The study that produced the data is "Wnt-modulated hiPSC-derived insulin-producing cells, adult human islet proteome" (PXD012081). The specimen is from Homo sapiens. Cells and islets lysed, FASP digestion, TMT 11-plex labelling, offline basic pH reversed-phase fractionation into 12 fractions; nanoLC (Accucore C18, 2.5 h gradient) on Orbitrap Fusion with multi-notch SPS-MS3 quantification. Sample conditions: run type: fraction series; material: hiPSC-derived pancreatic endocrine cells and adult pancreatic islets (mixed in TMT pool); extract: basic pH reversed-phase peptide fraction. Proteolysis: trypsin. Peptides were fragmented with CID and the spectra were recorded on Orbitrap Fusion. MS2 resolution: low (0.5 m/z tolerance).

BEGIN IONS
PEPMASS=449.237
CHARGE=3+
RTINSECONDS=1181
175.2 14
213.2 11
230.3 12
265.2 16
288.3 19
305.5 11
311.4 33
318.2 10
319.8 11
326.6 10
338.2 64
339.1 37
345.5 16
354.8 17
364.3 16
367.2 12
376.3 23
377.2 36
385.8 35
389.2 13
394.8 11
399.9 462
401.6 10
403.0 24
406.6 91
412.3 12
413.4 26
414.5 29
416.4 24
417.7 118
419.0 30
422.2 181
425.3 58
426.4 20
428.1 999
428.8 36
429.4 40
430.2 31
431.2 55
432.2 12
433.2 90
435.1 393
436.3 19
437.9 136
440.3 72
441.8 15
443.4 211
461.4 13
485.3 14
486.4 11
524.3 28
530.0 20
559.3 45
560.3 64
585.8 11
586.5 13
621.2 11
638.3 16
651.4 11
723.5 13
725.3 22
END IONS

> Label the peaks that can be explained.
y3 425.3; y4 524.3; y6 725.3; b1 377.2; y7-H2O^2 or y7-NH3^2 428.1; parent-H2O^3 443.4; y3+i 426.4

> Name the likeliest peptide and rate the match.
1. [TMT6plex]-M[Oxidation]PM[Oxidation]SNVHLR [very strong, 99%]

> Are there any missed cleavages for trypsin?
Count: 0.

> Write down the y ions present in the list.
y3, y4 and y6.